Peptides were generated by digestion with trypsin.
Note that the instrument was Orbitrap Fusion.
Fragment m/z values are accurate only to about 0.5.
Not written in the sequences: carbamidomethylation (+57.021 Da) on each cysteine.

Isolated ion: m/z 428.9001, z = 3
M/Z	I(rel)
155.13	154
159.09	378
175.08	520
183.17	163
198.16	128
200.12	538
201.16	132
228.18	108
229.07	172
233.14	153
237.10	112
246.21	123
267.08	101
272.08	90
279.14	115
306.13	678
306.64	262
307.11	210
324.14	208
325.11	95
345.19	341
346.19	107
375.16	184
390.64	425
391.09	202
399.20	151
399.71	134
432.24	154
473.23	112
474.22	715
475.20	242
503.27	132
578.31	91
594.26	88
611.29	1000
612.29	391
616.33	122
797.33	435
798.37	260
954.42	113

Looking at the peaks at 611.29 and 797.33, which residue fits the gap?
Gap 186.04: tryptophan (W), residue mass 186.08.

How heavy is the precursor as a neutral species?
1283.678 Da, obtained as 3 × (m/z − 1.00728).

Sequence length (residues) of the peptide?
Residue count: 10.

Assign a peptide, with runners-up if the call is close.
- NLLFWHEVAR	secure, 99%

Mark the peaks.
mz,ion
159.09,imm W
175.08,y1
200.12,a2
228.18,b2
229.07,y2-NH3
246.21,y2
306.13,y5(2+)
324.14,b3-NH3
345.19,y3
399.20,y6(2+)
473.23,y7(2+)
474.22,y4
475.20,y4 13C
594.26,y5-NH3
611.29,y5
612.29,y5 13C
797.33,y6
798.37,y6 13C

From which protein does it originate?
DUF3318 domain-containing protein (Tery_1525, Q115L6), residues 85 to 94.

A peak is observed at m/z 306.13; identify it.
The identity of the m/z 306.13 peak is y5(2+): the last 5 residues (HEVAR), charge 2+.

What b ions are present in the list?
b2.

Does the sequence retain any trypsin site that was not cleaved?
The peptide contains none.